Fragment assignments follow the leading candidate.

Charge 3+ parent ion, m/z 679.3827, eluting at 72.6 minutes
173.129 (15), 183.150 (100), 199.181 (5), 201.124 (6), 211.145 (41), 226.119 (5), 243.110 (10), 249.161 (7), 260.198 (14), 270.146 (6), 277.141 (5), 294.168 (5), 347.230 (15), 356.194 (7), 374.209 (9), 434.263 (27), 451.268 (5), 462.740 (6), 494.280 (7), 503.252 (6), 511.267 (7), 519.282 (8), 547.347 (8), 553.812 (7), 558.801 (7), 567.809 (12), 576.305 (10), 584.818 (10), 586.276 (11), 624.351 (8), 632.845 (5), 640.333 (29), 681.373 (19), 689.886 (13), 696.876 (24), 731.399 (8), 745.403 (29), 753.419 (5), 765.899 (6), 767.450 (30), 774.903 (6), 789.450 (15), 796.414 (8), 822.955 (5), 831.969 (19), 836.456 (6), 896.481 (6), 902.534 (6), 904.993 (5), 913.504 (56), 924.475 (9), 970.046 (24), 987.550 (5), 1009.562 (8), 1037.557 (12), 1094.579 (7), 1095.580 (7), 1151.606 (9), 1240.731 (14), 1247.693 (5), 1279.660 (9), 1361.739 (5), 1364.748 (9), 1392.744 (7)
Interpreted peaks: y2 +IK 260.198, y3 +S 347.230, y4 +S 434.263, y5 +I 547.347, y7 +NQ 789.450, y8 +I 902.534, y11 +PQL 1240.731, y13++ +HR 767.450, y14++ +E 831.969, y15++ +Y 913.504, y16++ +L 970.046, b2 +PL 211.145, b3 +Y 374.209, b4 +E 503.252, b6 +HR 796.414, b8++ +PQ 511.267, b9++ +L 567.809, b10 +I 1247.693, b10++ 624.351, b11 +N 1361.739, b11++ 681.373, b12++ +Q 745.403, y15-NH3++ 904.993, b3-H2O 356.194, b9-H2O++ 558.801, b14-H2O++ 836.456, a2 183.150, internal IS-CO 173.129, internal IS 201.124, internal PQ 226.119, internal NQ 243.110, internal HR 294.168, internal HRPQ 519.282, internal YEHR 586.276
Sequence: PLYEHRPQLINQISSIK 99%
Elemental formula: C92H150N26O26
Theoretical neutral mass: 2035.1215 Da
Precursor mass error: +2.4 ppm
Matched intensity: 69%
Source protein: phosphoribosylglycinamide formyltransferase 1 (purN, D5RFG8)
Location: 45-61
Taxon: Fusobacterium nucleatum
Neutral mass: 2035.126 Da

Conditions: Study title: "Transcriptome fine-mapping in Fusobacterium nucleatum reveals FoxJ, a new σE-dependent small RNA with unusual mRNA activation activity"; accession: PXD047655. Sample organism: Fusobacterium nucleatum subsp. nucleatum ATCC 23726. Conditions of this sample: strain: ATCC 23726; material: cells; genome: NZ_CP028109.1. The digest was prepared with trypsin. Run on Orbitrap Fusion, fragmented with HCD.